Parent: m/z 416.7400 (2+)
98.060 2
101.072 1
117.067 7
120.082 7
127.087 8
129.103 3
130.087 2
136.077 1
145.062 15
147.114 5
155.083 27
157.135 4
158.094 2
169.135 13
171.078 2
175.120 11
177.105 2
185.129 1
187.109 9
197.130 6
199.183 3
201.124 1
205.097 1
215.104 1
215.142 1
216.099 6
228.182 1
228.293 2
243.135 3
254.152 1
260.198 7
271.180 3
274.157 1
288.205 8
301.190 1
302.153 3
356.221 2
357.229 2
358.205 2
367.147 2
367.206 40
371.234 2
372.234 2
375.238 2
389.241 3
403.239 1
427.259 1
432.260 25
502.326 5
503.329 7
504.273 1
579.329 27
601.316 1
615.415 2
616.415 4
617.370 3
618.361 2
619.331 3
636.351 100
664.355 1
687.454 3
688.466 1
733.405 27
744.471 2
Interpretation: VPGFGSIR
Posterior probability: 99%
Chemical formula: C38H61N11O10 | Theoretical neutral mass: 831.4603 Da | Explained intensity: 71% | Bond coverage: 7 of 7 | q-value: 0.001 | Measured neutral mass: 831.465 Da
Identified fragments:
120.082  imm. F
127.087  int PG-CO
155.083  int PG
158.094  y1-NH3
169.135  a2
175.120  y1
177.105  int GF-CO
197.130  b2
201.124  int SI
205.097  int GF
254.152  b3
271.180  y2-NH3
288.205  y2
302.153  int PGF
357.229  y3-H2O
367.206  y7^2
375.238  y3
432.260  y4
579.329  y5
636.351  y6
733.405  y7
Probable second peptide in the scan: SGAIIELK (2+, m/z 415.76): b2 145.062, y1 147.114, b3 216.099, y2 260.198, y3 389.241, y4 502.326, y5 615.415

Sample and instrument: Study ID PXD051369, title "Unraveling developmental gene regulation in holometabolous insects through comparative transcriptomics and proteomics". Organism of origin: Bombyx mori. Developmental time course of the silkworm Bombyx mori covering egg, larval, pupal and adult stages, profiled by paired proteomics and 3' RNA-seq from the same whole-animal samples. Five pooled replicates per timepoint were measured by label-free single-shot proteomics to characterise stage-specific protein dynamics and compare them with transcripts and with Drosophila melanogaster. Experimental condition: material: whole animal; time: egg, freshly laid (white); stage: egg. Digestion was done with trypsin. MS instrument: Orbitrap Exploris 480 | fragmentation: HCD.